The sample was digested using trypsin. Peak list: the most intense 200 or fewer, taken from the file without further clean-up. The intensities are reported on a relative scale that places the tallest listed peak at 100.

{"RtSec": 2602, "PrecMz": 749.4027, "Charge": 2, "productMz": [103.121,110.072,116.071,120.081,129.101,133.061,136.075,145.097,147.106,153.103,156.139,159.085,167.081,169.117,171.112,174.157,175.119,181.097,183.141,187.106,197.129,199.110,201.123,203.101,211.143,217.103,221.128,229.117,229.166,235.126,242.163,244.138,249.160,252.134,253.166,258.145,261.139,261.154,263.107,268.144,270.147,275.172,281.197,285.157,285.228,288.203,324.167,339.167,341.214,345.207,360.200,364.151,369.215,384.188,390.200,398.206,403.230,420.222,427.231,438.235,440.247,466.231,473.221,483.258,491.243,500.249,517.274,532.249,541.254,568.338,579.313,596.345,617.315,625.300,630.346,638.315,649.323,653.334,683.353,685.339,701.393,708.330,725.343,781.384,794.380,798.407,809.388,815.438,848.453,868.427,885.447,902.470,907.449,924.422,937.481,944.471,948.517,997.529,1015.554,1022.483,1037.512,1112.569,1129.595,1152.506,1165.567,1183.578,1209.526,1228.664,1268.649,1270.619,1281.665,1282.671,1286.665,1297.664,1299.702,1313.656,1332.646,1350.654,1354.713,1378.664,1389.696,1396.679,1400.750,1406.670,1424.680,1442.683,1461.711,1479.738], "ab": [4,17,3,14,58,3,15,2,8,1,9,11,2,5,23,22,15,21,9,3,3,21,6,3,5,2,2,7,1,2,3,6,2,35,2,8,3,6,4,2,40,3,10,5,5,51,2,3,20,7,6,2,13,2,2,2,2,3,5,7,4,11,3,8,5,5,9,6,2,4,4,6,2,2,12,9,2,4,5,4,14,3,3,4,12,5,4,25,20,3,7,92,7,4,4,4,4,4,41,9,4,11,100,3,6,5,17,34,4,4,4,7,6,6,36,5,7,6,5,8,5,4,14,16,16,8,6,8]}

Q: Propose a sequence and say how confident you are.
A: PTAVNLSNAINDIR
Posterior probability: 0.99

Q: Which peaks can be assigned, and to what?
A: a2 171.112, y1 175.119, b2-18 181.097, b2 199.110, internal LS 201.123, internal DI 229.117, b3-18 252.134, b3 270.147, internal AVN 285.157, y2 288.203, b4 369.215, y3 403.230, b5-17 466.231, b5 483.258, y4-17 500.249, y4 517.274, b6-17 579.313, b6 596.345, y6 701.393, y7-17 798.407, y7 815.438, y8-17 885.447, y8 902.470, y9 1015.554, y10-17 1112.569, y10 1129.595, y11 1228.664, y12-17 1282.671, y12 1299.702, y13 1400.750

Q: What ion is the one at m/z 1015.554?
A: Peak at m/z 1015.554, assigned y9: the last 9 residues (LSNAINDIR), charge 1+.

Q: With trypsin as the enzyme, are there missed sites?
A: None present.

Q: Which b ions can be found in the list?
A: b2, b3, b4, b5 and b6.